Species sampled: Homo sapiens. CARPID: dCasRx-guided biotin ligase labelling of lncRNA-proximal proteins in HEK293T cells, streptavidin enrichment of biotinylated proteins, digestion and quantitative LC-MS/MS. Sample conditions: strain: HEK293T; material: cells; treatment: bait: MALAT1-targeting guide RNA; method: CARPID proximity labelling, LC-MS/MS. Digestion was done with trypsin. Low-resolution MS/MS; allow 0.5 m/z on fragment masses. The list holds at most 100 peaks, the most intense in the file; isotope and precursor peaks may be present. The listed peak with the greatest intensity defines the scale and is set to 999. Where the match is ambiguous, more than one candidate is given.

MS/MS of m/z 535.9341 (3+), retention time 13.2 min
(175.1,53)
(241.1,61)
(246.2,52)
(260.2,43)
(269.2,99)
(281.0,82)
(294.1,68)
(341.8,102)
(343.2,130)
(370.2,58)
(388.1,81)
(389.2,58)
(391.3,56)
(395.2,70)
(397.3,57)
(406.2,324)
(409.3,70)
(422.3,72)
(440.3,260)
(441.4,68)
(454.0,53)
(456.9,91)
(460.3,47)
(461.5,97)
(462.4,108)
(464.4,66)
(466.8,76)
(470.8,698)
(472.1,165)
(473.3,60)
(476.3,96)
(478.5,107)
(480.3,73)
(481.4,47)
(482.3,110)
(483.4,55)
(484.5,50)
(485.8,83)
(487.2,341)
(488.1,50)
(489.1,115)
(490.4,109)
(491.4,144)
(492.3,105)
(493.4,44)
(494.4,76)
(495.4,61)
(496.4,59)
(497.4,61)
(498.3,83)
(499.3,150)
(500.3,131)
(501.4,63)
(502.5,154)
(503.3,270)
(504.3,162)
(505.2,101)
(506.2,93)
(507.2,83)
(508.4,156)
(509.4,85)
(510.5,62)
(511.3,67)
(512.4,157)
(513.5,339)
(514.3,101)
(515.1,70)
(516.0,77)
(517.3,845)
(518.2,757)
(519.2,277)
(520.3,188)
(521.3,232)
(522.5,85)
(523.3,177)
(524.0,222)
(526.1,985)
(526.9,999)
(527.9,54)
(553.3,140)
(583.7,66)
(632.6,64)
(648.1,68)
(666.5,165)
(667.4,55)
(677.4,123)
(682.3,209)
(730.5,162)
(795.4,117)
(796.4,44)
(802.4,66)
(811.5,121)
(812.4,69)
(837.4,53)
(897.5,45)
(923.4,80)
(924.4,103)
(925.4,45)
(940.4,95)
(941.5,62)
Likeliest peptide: RHTSAEEEEPPPVK, confident, 99%
Modifications: none | Chemical formula: C68H108N20O25 | Calculated mass: 1604.7794 Da | Explained intensity: 25% | Bond coverage: 11 of 13 | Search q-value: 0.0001 | Protein match: Histone-lysine N-methyltransferase NSD3 (NSD3, Q9BZ95) | Position in protein: 454-467 | Organism: Homo sapiens | Neutral mass: 1604.780 Da
Interpreted peaks:
y2 246.2
b2 294.1
b6++ 341.8
y3 343.2
b3 395.2
b7++ 406.2
y4 440.3
y4 M+1 441.4
b8++ 470.8
b4 482.3
b13+++ 487.2
b5 553.3
y6 666.5
y6 M+1 667.4
b6 682.3
b13++ 730.5
y7 795.4
y7 M+1 796.4
b7 811.5
b7 M+1 812.4
y8 924.4
y8 M+1 925.4
b8 940.4
b8 M+1 941.5